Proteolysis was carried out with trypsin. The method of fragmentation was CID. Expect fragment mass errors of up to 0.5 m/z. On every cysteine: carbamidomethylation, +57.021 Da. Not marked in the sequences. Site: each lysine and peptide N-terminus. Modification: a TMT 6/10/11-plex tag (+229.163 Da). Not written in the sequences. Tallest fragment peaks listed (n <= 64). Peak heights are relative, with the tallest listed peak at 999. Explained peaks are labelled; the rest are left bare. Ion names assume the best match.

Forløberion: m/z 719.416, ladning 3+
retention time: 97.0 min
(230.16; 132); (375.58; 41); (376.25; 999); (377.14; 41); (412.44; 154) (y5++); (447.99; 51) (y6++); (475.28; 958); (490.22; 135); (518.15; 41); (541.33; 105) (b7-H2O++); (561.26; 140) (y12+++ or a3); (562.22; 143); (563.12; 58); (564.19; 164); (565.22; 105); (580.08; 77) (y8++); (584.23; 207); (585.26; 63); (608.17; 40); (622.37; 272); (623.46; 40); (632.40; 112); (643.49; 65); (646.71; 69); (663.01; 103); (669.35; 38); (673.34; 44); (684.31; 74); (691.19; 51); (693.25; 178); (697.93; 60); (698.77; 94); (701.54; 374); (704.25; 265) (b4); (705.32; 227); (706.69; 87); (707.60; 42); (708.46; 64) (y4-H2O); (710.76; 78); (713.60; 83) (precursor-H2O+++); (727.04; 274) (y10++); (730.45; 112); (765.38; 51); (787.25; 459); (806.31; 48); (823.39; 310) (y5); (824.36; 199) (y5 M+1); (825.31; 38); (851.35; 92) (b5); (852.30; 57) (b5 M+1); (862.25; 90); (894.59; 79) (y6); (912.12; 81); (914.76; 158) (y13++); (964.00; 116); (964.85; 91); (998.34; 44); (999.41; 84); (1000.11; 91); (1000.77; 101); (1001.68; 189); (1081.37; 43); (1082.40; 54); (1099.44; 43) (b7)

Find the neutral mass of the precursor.
The calculation (m/z − 1.00728) × 3 returns 2155.226 Da.

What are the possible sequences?
VFLDFFTYAPPKPR (confident)

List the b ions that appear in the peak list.
b4, b5 and b7.